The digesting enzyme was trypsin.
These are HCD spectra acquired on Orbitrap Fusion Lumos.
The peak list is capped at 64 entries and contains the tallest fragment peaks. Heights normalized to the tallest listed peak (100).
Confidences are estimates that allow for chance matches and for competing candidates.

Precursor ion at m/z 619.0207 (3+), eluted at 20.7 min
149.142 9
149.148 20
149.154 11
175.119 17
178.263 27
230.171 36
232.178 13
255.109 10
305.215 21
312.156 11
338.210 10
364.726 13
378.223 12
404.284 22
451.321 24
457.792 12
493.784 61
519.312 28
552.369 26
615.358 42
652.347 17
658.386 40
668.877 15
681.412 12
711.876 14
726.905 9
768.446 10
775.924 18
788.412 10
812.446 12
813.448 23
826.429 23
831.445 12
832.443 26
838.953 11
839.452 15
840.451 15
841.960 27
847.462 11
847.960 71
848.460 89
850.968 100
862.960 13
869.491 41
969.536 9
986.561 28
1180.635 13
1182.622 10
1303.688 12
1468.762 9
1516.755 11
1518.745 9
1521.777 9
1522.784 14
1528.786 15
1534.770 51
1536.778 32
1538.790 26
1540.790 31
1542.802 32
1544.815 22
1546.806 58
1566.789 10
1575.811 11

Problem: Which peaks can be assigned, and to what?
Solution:
  451.321 y1
  552.369 y2
  681.412 y3
  768.446 y4
  869.491 y5
  1180.635 y8
  668.877 y9^2
  404.284 b1
  519.312 b2
  338.210 b3^2
  986.561 b6
  493.784 b6^2
  1303.688 b9
  652.347 b9^2
  658.386 b3-NH3
  378.223 b4-NH3^2
  969.536 b6-NH3
  312.156 int PVD
  305.215 cleaved tag

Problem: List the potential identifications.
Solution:
* (+304.21)-VDRPVDTSETK(+304.21) - 99%